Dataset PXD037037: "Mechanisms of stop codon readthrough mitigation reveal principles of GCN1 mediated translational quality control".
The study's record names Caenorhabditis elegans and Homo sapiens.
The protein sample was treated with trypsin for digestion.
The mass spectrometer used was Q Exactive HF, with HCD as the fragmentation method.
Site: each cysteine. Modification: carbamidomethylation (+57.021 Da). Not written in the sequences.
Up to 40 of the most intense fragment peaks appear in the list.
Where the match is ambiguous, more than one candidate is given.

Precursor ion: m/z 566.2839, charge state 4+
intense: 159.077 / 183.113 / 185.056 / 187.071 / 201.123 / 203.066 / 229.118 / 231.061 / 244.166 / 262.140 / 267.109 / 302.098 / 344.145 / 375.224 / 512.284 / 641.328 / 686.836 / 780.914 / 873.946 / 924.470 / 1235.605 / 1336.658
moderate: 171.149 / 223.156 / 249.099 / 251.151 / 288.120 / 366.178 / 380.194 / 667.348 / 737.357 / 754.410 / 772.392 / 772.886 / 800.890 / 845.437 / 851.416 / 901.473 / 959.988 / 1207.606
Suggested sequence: IDDATGEQVREFFIEHIDK (prob. 0.99)
Monoisotopic mass: 2261.0964 Da
Mass error: +4.4 ppm
Intensity explained: 75%
Cleavages seen: 13 of 18
Protein match: E1 ubiquitin-activating enzyme (uba-1, Q27481)
Measured neutral mass: 2261.106 Da
Peaks accounted for: 231.061 is int DD, 873.946 is y14(2+), 159.077 is int TG, 924.470 is y15(2+), 201.123 is a2, 203.066 is int DD-CO, 229.118 is b2, 262.140 is y2, 512.284 is y4, 375.224 is y3, 187.071 is int DA, 267.109 is int EH, 641.328 is y5, 344.145 is b3, 302.098 is int DDA, 780.914 is y12(2+), 380.194 is int IEH, 754.410 is y6, 845.437 is y13(2+), 251.151 is int HI, 959.988 is y16(2+), 667.348 is y10(2+), 288.120 is int DAT, 366.178 is int HID, 223.156 is int HI-CO, 249.099 is int EH-H2O, 901.473 is y7, 772.392 is y12-NH3(2+)